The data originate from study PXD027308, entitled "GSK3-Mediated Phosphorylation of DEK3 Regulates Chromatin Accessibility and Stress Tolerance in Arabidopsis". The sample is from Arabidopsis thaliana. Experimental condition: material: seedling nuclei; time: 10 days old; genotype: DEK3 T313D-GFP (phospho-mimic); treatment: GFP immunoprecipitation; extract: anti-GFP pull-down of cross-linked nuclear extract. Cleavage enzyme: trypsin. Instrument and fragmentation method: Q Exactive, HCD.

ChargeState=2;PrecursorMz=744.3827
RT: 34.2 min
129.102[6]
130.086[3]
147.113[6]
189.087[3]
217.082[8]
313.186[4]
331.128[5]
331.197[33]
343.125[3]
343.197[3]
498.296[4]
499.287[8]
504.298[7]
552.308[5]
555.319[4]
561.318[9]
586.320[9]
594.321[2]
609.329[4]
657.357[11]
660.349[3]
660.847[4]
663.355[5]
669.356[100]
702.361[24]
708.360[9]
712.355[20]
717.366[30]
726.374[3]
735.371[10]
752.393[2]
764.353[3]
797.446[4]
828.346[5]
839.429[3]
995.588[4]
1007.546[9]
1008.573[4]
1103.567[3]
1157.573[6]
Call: unknown
Observed mass: 1486.751 Da